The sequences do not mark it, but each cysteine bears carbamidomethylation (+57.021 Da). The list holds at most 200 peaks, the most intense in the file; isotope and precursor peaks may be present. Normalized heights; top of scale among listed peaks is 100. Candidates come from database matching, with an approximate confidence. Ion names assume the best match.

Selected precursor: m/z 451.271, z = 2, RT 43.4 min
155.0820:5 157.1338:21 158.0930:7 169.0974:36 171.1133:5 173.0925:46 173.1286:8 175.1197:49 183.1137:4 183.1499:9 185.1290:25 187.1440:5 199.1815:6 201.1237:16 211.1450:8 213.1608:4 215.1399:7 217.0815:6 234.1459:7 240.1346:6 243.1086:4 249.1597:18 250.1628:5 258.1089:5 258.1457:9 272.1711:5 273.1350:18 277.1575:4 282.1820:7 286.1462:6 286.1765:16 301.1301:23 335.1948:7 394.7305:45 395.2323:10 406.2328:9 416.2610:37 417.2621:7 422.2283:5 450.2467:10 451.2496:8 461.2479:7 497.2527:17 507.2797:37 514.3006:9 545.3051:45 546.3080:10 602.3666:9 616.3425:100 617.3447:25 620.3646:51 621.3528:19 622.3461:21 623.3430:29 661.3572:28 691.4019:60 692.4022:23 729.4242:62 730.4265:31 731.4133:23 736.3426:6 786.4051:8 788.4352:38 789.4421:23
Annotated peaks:
234.1459,y2+ +SK
335.1948,y3+ +T
406.2328,y4+ +A
507.2797,y5+ +T
620.3646,y6+ +I
691.4019,y7+ +A
394.7305,y8++ +P
211.1450,b2+ +LP
282.1820,b3+ +A
183.1499,a2+
286.1765,internal AIT
395.2323,y8++ iso1
692.4022,y7+ iso1
Putative peptide: LPAITATSK, near certain, 99%
Modified residues: none; Molecular formula: C40H72N10O13; Monoisotopic mass: 900.5280 Da; Share of listed intensity explained: 24%; Backbone bonds with an ion: 7 of 8; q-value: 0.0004; From protein: Uncharacterized protein (THAPSDRAFT_24584, B8CAX9); Protein positions: 36-44

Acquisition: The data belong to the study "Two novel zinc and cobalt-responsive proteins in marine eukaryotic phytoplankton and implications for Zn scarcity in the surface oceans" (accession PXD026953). Recorded for this sample: organism: Thalassiosira pseudonana; strain: CCMP1335; material: whole cells; treatment: cobalt added (no zinc); time: log phase; medium: EDTA-buffered trace metal seawater medium. Enzyme: trypsin. Run on Q Exactive.